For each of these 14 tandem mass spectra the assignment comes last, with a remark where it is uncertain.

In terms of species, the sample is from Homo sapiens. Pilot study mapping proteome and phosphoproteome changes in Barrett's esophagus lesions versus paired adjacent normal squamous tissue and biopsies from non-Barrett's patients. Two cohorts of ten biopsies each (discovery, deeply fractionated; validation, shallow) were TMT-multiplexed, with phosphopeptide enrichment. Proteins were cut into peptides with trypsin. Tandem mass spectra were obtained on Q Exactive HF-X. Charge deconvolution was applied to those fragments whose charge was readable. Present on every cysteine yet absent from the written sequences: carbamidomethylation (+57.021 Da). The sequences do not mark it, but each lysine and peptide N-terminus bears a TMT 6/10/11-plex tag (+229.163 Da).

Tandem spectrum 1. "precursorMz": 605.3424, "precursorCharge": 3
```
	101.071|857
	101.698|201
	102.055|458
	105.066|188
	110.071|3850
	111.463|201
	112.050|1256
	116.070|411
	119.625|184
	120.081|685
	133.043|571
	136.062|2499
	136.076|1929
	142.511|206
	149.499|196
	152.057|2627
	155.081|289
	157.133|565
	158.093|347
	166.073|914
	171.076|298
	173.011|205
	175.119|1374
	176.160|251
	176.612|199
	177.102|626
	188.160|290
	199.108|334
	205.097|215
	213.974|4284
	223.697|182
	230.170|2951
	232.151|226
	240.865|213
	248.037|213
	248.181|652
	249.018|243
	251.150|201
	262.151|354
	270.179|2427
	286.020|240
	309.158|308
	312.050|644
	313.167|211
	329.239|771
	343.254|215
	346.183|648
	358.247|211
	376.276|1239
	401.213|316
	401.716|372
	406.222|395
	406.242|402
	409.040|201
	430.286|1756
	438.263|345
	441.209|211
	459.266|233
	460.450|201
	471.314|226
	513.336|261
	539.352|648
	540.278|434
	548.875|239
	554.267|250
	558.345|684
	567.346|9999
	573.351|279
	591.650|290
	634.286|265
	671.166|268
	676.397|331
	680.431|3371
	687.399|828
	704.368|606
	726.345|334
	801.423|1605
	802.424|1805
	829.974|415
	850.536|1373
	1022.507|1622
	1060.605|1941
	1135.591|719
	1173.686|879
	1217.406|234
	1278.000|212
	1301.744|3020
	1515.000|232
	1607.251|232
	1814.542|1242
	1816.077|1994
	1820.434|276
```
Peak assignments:
175.12: y1 +R
262.15: y2 +S
704.37: y6
801.42: y7 +P
401.21: y7++
329.24: b1 +V
430.29: b2 +T
567.35: b3 +H
680.43: b4 +L
850.54: b6 +LG
158.09: y1-NH3
539.35: a3
441.21: int. PTQN
540.28: int. PTQNV
101.07: Q immonium
110.07: H immonium
136.08: Y immonium
230.17: cleaved tag
Best match: VTHLLGYPTQNVSR
Confidence: very high
Molecular formula: C78[13C]4H133N22[15N]O23 | Matched intensity: 41% | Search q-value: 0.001

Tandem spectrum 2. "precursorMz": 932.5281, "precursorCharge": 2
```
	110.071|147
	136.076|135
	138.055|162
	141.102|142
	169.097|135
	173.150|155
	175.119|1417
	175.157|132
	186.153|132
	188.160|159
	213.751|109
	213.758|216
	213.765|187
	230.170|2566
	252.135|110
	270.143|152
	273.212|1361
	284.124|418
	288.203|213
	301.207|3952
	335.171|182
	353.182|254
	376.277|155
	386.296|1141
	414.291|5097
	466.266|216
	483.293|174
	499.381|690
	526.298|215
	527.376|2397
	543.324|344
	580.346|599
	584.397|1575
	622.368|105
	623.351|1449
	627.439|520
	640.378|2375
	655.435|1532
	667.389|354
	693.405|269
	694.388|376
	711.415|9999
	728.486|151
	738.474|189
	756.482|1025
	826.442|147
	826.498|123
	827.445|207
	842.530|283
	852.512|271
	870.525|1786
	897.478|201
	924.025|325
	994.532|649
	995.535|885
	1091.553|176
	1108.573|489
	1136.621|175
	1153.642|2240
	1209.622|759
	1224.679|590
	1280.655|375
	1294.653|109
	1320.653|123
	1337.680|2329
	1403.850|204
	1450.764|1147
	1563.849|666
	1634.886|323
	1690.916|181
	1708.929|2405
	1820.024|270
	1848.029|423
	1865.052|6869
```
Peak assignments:
175.12: y1 +R
288.20: y2 +I
543.32: y5 +PGT
640.38: y6 +P
711.42: y7 +A
826.44: y8 +D
897.48: y9 +A
994.53: y10 +P
1108.57: y11 +N
1209.62: y12 +T
1280.66: y13 +A
1337.68: y14 +G
1450.76: y15 +I
1563.85: y16 +L
301.21: b1 +A
414.29: b2 +L
527.38: b3 +I
584.40: b4 +G
655.44: b5 +A
756.48: b6 +T
870.53: b7 +N
1153.64: b10 +PAD
1224.68: b11 +A
526.30: y5-NH3
622.37: y6-H2O
623.35: y6-NH3
693.41: y7-H2O
694.39: y7-NH3
1091.55: y11-NH3
1320.65: y14-NH3
738.47: b6-H2O
852.51: b7-H2O
1136.62: b10-NH3
273.21: a1
386.30: a2
499.38: a3
627.44: a5
728.49: a6
842.53: a7
141.10: int. PA-CO
169.10: int. PA
252.14: int. PPG
284.12: int. PAD
353.18: int. PPGT
466.27: int. PPGTI
230.17: cleaved tag
Best match: ALIGATNPADAPPGTIR
Confidence: very high
Molecular formula: C79[13C]4H139N22[15N]O25 | Matched intensity: 77% | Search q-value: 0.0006 | Source protein: Nucleoside diphosphate kinase 3 (NME3, Q13232) | Position in protein: 106-122

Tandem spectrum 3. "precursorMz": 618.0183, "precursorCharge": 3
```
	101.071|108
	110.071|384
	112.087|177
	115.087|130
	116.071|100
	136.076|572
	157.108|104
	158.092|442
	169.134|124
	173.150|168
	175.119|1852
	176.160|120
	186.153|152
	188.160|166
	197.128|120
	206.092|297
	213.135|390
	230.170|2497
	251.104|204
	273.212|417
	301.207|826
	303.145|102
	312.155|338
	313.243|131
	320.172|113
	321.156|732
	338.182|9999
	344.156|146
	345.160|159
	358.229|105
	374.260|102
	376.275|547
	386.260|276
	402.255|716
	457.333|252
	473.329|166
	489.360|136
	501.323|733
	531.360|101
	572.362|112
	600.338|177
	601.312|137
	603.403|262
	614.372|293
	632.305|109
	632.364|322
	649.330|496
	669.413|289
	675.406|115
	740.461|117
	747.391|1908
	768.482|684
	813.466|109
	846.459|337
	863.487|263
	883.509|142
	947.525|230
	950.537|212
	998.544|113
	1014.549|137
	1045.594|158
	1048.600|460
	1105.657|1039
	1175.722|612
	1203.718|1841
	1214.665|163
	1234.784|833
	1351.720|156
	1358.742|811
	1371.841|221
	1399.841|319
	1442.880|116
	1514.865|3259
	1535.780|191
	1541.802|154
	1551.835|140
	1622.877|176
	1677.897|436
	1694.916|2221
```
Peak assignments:
175.12: y1 +R
338.18: y2 +Y
649.33: y5 +PVD
1105.66: y7 +VK
1351.72: y9 +MD
1551.84: y11 +TV
301.21: b1 +A
402.26: b2 +T
501.32: b3 +V
632.36: b4 +M
747.39: b5 +D
846.46: b6 +V
1203.72: b7 +K
1399.84: b9 +PV
1514.87: b10 +D
157.11: y1-H2O
158.09: y1-NH3
320.17: y2-H2O
321.16: y2-NH3
632.31: y5-NH3
273.21: a1
374.26: a2
473.33: a3
1175.72: a7
1371.84: a9
169.13: int. PV-CO
197.13: int. PV
312.16: int. PVD
457.33: int. VK
572.36: int. DVK
669.41: int. DVKP
112.09: R-NH3 immonium
136.08: Y immonium
230.17: cleaved tag
Best match: ATVMDVKPVDYR
Confidence: very high
Molecular formula: C77[13C]8H140N18[15N]2O23S | Matched intensity: 71% | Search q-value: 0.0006 | Source protein: Replication protein A 70 kDa DNA-binding subunit (RPA1, P27694) | Position in protein: 589-600

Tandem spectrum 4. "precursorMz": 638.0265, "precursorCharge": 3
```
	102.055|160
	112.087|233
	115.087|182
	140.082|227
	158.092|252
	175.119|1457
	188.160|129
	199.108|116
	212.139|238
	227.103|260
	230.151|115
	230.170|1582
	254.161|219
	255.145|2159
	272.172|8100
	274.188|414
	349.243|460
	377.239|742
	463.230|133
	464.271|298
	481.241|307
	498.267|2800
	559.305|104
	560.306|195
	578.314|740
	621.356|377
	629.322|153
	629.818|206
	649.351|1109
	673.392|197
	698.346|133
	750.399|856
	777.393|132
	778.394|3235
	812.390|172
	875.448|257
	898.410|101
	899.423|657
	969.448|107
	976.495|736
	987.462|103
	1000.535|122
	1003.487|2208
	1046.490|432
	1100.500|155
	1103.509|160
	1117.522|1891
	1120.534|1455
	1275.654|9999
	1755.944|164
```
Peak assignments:
175.12: y1 +R
898.41: b6
969.45: b7 +A
158.09: y1-NH3
621.36: y9-NH3++
102.06: E immonium
112.09: R-NH3 immonium
230.17: cleaved tag
Best match: DATHDEAVQALKR
Confidence: moderate

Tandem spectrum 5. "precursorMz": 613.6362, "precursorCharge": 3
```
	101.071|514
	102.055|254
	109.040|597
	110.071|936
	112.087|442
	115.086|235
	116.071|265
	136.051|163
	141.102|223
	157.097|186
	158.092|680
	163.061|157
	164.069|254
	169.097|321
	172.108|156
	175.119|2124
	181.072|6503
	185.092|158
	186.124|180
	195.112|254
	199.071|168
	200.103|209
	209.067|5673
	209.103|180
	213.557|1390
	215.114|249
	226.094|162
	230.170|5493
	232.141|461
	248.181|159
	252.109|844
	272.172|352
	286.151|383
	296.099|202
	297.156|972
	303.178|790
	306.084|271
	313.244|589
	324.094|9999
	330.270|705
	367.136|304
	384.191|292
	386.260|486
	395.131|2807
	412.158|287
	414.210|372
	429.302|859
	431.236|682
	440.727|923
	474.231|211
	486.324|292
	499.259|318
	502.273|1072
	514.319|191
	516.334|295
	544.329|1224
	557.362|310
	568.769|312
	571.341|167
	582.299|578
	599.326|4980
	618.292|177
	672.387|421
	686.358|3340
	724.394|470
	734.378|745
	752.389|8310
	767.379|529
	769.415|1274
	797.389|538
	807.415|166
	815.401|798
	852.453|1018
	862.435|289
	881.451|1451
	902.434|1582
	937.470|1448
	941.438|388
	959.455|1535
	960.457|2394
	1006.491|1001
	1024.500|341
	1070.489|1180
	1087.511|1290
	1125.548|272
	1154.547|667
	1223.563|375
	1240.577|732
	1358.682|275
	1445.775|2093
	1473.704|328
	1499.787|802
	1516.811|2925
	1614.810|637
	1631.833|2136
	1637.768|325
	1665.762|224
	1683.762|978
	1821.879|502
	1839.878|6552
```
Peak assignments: none
Best match: no peptide assigned

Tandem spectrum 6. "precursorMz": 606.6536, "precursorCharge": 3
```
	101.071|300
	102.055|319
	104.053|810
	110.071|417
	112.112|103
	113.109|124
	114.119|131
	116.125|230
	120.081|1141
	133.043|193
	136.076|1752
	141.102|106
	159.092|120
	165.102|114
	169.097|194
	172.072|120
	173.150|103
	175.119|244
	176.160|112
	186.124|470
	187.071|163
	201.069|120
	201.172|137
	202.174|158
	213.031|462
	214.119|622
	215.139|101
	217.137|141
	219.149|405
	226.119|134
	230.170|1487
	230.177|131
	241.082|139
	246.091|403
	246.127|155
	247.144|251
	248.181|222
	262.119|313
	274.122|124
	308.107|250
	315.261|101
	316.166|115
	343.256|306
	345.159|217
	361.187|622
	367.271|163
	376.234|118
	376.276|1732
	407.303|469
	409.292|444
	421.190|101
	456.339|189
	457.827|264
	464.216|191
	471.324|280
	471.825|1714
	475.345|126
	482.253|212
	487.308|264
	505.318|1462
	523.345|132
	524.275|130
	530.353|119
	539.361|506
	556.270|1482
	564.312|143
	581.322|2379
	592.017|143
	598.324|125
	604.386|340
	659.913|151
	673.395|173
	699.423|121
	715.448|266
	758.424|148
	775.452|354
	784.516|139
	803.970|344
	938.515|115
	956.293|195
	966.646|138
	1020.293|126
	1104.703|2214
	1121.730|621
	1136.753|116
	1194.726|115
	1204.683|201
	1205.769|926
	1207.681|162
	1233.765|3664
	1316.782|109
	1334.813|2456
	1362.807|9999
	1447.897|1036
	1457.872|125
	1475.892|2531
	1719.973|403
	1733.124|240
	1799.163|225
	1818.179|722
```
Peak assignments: none
Best match: none found

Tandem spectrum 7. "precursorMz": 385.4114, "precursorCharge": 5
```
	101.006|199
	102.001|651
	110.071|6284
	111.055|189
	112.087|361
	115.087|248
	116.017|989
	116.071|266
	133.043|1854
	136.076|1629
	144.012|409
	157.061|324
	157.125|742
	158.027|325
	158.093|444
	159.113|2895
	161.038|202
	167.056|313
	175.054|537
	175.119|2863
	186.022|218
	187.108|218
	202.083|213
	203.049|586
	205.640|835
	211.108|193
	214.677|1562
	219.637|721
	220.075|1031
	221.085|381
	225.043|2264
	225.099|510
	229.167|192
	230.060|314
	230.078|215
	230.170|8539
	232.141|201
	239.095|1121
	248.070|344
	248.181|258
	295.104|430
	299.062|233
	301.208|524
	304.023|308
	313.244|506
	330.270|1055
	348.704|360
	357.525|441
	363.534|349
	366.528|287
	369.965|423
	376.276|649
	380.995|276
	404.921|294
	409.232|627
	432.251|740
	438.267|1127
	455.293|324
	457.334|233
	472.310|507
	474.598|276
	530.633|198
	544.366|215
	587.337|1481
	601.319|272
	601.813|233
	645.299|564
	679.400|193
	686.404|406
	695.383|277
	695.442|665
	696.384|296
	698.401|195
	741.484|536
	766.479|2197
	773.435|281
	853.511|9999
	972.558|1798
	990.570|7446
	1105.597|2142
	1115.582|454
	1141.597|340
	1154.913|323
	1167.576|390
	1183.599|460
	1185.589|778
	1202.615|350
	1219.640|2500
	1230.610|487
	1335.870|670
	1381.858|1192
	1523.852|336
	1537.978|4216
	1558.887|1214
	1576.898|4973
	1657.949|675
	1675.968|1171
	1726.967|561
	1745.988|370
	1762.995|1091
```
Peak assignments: none
Best match: not identified

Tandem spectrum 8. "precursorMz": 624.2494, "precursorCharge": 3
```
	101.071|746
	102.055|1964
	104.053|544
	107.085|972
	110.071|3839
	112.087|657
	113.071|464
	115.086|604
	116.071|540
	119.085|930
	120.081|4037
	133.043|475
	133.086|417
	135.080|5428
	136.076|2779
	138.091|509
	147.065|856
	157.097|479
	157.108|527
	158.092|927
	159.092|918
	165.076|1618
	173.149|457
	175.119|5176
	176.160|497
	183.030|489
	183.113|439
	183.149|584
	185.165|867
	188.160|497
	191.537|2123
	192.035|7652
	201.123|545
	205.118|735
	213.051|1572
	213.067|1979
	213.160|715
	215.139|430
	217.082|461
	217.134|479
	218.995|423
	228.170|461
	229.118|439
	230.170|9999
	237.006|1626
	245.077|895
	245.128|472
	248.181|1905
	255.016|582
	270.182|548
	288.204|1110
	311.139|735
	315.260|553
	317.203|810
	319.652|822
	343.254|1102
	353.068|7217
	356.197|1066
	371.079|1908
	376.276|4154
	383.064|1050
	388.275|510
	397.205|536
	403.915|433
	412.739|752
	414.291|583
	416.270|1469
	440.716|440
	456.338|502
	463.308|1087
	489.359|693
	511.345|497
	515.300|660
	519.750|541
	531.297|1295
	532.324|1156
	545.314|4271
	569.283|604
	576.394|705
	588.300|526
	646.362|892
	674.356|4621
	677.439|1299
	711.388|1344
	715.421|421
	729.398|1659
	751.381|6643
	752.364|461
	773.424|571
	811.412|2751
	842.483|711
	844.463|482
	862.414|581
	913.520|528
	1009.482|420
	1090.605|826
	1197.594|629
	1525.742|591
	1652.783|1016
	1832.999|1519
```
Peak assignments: none
Best match: unassigned

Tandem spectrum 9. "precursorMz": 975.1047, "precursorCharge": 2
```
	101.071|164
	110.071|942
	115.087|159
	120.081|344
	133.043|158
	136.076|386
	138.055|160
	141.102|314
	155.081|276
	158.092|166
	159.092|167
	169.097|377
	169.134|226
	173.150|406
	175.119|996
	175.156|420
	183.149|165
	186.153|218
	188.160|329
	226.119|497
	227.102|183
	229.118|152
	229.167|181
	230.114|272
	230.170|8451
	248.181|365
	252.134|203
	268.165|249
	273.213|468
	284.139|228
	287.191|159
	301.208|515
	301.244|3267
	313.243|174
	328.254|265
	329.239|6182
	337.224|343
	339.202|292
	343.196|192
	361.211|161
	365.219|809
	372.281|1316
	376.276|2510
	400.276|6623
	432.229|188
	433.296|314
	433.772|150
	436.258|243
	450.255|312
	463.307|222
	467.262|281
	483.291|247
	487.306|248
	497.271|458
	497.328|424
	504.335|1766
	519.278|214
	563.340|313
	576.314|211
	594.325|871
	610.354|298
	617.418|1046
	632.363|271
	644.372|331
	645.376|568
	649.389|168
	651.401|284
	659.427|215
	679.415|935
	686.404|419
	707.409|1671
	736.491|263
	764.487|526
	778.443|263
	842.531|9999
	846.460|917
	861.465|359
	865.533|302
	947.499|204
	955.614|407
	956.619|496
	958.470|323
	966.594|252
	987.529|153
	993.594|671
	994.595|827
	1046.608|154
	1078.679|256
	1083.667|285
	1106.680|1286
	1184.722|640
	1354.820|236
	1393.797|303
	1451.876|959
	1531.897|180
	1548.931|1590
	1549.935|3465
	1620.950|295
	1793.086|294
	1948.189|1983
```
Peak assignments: none
Best match: unassigned

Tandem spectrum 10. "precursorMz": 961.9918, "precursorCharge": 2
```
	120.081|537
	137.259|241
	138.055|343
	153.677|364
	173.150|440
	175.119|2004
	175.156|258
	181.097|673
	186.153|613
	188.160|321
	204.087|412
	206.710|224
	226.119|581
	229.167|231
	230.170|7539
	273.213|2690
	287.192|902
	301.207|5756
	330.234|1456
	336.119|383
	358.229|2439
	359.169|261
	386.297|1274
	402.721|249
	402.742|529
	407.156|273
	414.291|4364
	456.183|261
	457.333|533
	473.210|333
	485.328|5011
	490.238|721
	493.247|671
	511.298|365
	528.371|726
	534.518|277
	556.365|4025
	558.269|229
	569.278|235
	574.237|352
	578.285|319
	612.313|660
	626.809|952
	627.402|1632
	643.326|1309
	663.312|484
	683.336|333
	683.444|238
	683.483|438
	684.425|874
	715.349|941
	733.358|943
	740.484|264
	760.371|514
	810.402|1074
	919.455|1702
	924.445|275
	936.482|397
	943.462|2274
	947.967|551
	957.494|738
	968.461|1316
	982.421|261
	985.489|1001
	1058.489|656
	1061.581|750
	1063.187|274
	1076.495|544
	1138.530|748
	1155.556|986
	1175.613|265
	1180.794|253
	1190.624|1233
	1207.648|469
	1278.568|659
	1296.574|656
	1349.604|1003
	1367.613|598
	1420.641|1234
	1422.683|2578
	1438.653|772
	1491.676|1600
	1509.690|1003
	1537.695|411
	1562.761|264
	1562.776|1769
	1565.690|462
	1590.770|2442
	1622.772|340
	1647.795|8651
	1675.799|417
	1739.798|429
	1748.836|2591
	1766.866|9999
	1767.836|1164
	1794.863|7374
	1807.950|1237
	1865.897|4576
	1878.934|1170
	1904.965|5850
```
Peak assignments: none
Best match: none found

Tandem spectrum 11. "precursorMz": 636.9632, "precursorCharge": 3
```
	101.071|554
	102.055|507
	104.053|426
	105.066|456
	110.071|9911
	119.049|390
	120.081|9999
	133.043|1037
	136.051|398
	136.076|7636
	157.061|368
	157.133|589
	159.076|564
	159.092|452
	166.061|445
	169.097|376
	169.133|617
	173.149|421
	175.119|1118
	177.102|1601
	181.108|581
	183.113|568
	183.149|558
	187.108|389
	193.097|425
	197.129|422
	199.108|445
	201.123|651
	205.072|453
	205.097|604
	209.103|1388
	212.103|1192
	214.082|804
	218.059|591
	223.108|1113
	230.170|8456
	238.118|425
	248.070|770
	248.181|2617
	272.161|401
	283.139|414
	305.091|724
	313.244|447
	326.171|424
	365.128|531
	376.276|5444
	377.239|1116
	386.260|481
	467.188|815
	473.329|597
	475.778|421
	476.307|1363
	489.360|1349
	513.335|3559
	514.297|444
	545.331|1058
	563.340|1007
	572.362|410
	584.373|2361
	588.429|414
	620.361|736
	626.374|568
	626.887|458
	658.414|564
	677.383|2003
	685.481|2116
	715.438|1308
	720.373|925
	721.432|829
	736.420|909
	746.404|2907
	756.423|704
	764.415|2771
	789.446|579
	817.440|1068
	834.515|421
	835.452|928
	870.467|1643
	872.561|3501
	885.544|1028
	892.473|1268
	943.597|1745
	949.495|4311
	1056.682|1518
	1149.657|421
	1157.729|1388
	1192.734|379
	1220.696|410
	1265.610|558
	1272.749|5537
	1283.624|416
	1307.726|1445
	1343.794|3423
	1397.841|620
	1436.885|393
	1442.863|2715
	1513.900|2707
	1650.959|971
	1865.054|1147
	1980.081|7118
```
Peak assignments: none
Best match: unidentified

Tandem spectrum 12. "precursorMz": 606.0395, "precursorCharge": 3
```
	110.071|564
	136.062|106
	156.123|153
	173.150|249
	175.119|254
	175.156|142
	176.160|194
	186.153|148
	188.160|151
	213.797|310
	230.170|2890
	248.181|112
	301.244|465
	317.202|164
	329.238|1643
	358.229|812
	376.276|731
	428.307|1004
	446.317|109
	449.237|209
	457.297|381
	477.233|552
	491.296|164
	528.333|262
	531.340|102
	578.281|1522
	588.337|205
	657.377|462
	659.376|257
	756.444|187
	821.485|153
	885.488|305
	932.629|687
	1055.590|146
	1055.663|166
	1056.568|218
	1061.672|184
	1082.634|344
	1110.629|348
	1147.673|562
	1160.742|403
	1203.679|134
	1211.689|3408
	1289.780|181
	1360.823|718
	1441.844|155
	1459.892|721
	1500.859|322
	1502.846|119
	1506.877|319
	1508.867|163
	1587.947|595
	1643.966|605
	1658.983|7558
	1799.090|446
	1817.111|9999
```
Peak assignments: none
Best match: no peptide assigned

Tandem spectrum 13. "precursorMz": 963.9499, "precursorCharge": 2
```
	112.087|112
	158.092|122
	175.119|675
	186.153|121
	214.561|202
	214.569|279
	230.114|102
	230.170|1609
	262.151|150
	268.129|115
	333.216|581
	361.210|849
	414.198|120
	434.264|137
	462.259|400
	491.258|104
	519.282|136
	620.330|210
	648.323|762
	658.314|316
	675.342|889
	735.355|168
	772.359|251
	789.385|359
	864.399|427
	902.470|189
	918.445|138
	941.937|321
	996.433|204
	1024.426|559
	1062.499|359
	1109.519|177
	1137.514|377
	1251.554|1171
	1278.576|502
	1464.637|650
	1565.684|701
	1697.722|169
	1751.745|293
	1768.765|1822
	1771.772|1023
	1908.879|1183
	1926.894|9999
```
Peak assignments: none
Best match: none found

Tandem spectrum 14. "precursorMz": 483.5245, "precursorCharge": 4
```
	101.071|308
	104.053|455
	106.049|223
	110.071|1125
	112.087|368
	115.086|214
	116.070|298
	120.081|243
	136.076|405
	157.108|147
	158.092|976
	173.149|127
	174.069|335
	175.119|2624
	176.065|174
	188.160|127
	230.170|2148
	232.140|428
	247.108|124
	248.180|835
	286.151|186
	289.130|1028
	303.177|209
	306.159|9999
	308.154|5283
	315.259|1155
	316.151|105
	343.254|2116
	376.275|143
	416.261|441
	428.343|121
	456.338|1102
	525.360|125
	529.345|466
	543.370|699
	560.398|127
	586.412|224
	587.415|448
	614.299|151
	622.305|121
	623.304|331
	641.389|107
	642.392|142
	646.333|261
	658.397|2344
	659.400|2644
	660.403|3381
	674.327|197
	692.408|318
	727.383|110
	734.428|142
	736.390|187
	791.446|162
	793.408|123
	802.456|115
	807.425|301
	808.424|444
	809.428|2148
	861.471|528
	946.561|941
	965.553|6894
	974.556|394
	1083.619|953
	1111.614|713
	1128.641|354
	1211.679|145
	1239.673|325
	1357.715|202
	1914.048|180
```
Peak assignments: none
Best match: no confident match